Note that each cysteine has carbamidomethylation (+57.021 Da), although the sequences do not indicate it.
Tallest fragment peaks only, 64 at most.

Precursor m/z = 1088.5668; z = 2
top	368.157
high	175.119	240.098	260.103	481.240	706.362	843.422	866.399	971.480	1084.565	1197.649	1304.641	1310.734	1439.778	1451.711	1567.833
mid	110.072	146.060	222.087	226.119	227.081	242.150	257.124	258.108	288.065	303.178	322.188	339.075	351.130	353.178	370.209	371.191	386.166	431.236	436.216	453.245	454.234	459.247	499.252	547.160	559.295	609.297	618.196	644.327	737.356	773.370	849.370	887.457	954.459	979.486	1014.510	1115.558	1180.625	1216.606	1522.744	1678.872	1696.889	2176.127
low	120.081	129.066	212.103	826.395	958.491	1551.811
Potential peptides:
1. [-17.0265]-QQQLQQEILLQHFQQQR - 99%
PTMs: cyclisation to pyroglutamate on the N-terminus
Elemental formula: C95H150N30O29
Explained intensity: 72%
Bonds covered: 15 of 16
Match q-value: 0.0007
Observed mass: 2175.119 Da
Order taken from the database: Q1-Q2
Assignments:
110.072: H immonium
120.081: F immonium
175.119: y1+
212.103: a2+
222.087: b2-H2O+
240.098: b2+
242.150: int. QL
257.124: int. QQ
258.108: int. QE
303.178: y2+
351.130: b3-NH3+
368.157: b3+
370.209: int. QQL
371.191: int. QEI
386.166: int. QQE
431.236: y3+
453.245: a4+
481.240: b4+
499.252: int. LQQE
559.295: y4+
609.297: b5+
706.362: y5+
737.356: b6+
826.395: y6-NH3+
843.422: y6+
849.370: b7-NH3+
866.399: b7+
954.459: y7-NH3+
971.480: y7+
979.486: b8+
1084.565: y8+
1180.625: y9-NH3+
1197.649: y9+
1310.734: y10+
1439.778: y11+
1567.833: y12+
1678.872: y13-NH3+
2176.127: prec+

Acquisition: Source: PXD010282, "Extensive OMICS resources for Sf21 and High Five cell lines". Species in the dataset: Spodoptera frugiperda and Trichoplusia ni. Sample conditions: strain: Sf21; material: cells; extract: tryptic peptides, high pH reversed-phase prefractionated; method: MaxQuant Andromeda peak list, HCD FTMS. Proteins were subjected to digestion with trypsin. Where isotope peaks gave a fragment's charge, it was converted to its singly charged m/z.